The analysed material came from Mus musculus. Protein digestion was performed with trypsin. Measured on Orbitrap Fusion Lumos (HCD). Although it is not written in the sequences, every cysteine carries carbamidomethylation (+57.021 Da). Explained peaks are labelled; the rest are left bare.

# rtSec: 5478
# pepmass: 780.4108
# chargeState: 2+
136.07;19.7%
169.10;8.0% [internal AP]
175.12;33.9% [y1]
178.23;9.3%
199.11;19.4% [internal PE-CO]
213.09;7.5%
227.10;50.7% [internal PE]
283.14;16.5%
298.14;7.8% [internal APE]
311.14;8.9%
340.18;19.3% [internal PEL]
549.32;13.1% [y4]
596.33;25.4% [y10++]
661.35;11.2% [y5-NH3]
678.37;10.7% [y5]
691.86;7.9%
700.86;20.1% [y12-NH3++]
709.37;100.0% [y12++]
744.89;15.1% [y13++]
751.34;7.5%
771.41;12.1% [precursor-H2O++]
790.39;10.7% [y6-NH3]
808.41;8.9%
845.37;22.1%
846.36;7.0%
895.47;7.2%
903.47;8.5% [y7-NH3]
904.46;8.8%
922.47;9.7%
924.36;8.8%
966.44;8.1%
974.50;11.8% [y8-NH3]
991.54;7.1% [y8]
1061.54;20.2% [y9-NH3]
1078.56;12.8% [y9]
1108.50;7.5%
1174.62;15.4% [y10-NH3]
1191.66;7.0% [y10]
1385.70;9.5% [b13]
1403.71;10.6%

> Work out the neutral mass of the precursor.
1558.807 Da, where the mass equals 2 times (m/z − 1.00728).

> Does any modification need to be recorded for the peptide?
None to report.

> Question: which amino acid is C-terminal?
R (arginine).

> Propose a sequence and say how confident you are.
{"AAPELSALEEAFRR": "99%"}

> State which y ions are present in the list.
y1, y4, y5, y8, y9, y10, y12 and y13.

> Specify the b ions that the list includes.
b13.